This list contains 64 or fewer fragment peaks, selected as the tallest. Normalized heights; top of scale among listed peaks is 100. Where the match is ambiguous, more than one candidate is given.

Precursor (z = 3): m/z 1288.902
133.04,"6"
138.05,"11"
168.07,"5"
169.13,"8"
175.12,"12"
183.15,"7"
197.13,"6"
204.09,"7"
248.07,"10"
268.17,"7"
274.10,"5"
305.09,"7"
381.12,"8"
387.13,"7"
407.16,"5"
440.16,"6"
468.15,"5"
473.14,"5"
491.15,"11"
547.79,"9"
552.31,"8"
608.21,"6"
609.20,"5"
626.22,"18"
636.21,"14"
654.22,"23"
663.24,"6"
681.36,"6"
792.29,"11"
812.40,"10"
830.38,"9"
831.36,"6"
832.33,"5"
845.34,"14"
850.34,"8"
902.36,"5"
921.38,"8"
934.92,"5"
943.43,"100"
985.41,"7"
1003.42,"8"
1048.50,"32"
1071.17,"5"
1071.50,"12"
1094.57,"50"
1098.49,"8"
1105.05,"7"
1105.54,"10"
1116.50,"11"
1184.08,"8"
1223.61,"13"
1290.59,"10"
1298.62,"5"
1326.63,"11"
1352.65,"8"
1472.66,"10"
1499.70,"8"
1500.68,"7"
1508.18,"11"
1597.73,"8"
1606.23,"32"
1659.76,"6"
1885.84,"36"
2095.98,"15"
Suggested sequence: ADSC(cam)GYPVASTC(cam)NDGTLPIPEC(cam)FEEPGKMEYTLR
Reliability: 99%
Calculated mass: 3863.6787 Da | Intensity explained: 75% | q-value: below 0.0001 | Protein's organism: Dicentrarchus labrax
Peak assignments: [(175.12, "y1 +R"), (552.31, "y4 +YTL"), (681.36, "y5 +E"), (812.40, "y6 +M"), (1094.57, "y9 +PGK"), (547.79, "y9^2"), (1223.61, "y10 +E"), (1352.65, "y11 +E"), (1659.76, "y13 +C(cam)F"), (830.38, "y13^2"), (1885.84, "y15 +PE"), (943.43, "y15^2"), (2095.98, "y17 +PI"), (1048.50, "y17^2"), (1105.05, "y18^2 +L"), (1184.08, "y20^2 +GT"), (1298.62, "y22^2 +ND"), (1472.66, "y25^2 +STC(cam)"), (1508.18, "y26^2 +A"), (1606.23, "y28^2 +PV"), (491.15, "b5"), (654.22, "b6 +Y"), (850.34, "b8 +PV"), (921.38, "b9 +A"), (934.92, "y15-17^2"), (1597.73, "y28-17^2"), (473.14, "b5-18"), (636.21, "b6-18"), (832.33, "b8-18"), (626.22, "a6"), (169.13, "internal PV-28"), (197.13, "internal PV"), (248.07, "internal SC(cam)"), (268.17, "internal PVA"), (381.12, "internal C(cam)GY"), (387.13, "internal PEC(cam)"), (468.15, "internal SC(cam)GY"), (663.24, "internal PEC(cam)FE"), (792.29, "internal PEC(cam)FEE"), (133.04, "immonium C(cam)")]

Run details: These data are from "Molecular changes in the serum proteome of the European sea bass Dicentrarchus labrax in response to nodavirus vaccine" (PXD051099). Sample species: Dicentrarchus labrax. Digested with trypsin. Analysis was carried out on Orbitrap Exploris 480.